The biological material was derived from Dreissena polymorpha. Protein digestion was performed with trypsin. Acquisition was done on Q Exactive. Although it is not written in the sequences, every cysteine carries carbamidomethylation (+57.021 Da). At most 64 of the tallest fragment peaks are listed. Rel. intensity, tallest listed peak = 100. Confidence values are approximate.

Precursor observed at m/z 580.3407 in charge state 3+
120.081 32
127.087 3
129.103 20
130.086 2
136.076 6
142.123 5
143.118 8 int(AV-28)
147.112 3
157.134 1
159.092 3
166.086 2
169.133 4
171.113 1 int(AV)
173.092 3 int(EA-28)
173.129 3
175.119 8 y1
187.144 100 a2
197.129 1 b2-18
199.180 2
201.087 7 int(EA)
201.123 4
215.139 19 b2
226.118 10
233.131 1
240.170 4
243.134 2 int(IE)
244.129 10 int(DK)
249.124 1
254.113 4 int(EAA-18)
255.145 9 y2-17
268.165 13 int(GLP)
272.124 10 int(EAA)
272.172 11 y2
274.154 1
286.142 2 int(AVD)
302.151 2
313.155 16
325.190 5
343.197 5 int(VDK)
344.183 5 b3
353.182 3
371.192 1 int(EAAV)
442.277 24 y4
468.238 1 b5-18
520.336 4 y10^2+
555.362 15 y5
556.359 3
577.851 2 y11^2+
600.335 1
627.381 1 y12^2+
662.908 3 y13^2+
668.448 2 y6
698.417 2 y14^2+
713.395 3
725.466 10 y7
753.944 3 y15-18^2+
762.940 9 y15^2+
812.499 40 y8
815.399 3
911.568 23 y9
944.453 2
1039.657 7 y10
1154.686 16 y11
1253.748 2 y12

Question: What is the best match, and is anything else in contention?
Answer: TIEAAVDKVSGLLGLPR
Probability: 99%